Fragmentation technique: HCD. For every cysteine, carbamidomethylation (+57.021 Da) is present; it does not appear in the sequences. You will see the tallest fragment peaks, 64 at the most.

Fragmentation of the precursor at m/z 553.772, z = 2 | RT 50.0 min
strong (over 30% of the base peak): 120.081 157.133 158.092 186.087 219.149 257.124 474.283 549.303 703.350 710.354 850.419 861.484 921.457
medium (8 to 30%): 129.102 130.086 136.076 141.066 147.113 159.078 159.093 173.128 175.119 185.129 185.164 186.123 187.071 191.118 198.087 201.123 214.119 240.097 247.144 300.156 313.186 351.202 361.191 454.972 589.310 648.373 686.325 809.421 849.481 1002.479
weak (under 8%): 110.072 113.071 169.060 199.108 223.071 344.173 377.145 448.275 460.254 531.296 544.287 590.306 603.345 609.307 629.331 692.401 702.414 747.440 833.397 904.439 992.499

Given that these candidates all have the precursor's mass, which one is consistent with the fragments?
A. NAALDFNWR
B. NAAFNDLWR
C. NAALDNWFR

NAAFNDLWR, listed as B. Counting the matched b and y ions gives 6 for A, 9 for B and 6 for C.

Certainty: 99%
Peak annotations: 120.081: Imm-F, 158.092: a2, 159.093: Imm-W, 169.060: b2-NH3, 175.119: y1, 186.087: b2, 240.097: b3-NH3, 257.124: b3, 344.173: y2-NH3, 377.145: int FND, 474.283: y3, 589.310: y4, 686.325: y5-NH3, 703.350: y5, 833.397: y6-NH3, 850.419: y6, 904.439: y7-NH3, 921.457: y7, 992.499: y8